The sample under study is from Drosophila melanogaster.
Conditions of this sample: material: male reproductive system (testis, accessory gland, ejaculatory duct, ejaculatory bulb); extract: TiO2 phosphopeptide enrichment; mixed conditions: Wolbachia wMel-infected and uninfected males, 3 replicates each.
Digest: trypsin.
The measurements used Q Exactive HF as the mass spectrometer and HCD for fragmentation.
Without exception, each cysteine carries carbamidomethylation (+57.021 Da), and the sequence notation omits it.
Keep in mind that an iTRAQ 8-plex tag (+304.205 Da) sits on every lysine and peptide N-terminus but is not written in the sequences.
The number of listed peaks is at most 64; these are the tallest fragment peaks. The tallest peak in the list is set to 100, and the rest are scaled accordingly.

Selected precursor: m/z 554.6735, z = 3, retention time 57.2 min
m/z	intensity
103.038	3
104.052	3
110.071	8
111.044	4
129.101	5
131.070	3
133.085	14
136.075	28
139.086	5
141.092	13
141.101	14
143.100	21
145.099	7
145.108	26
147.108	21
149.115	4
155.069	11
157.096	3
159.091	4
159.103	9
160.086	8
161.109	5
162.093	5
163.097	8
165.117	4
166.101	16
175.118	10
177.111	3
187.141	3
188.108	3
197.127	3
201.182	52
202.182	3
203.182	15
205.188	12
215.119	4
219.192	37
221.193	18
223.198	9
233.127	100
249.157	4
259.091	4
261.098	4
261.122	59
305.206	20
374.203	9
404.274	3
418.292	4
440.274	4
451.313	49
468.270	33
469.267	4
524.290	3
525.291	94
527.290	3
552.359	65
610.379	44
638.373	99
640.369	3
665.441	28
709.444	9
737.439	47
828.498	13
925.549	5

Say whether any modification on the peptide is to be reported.
No, there is none to report.

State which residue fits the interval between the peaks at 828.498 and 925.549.
The peaks are 97.051 apart, matching proline (P) with residue mass 97.053.

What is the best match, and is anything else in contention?
YGLVPYLTK
Reliability: very high
Alternative assignments: none close

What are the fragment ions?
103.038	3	unassigned
104.052	3	unassigned
110.071	8	unassigned
111.044	4	unassigned
129.101	5	unassigned
131.070	3	unassigned
133.085	14	unassigned
136.075	28	immonium Y
139.086	5	unassigned
141.092	13	unassigned
141.101	14	unassigned
143.100	21	unassigned
145.099	7	unassigned
145.108	26	unassigned
147.108	21	unassigned
149.115	4	unassigned
155.069	11	unassigned
157.096	3	unassigned
159.091	4	unassigned
159.103	9	unassigned
160.086	8	unassigned
161.109	5	unassigned
162.093	5	unassigned
163.097	8	unassigned
165.117	4	unassigned
166.101	16	unassigned
175.118	10	unassigned
177.111	3	unassigned
187.141	3	unassigned
188.108	3	unassigned
197.127	3	VP internal
201.182	52	unassigned
202.182	3	unassigned
203.182	15	unassigned
205.188	12	unassigned
215.119	4	unassigned
219.192	37	unassigned
221.193	18	unassigned
223.198	9	unassigned
233.127	100	PY-CO internal
249.157	4	unassigned
259.091	4	unassigned
261.098	4	unassigned
261.122	59	PY internal
305.206	20	tag ion
374.203	9	PYL internal
404.274	3	unassigned
418.292	4	unassigned
440.274	4	a1
451.313	49	y1
468.270	33	b1
469.267	4	unassigned
524.290	3	unassigned
525.291	94	b2
527.290	3	unassigned
552.359	65	y2
610.379	44	a3
638.373	99	b3
640.369	3	unassigned
665.441	28	y3
709.444	9	a4
737.439	47	b4
828.498	13	y4
925.549	5	y5

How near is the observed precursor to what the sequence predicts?
The computed m/z is 554.6744; the error is therefore -1.6 ppm.

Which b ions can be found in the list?
b1, b2, b3 and b4.

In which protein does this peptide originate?
Cytosol aminopeptidase (S-Lap7, Q500X4), residues 495 to 503.

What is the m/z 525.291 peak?
The signal at m/z 525.291 is annotated b2: the first 2 residues (YG), charge 1+.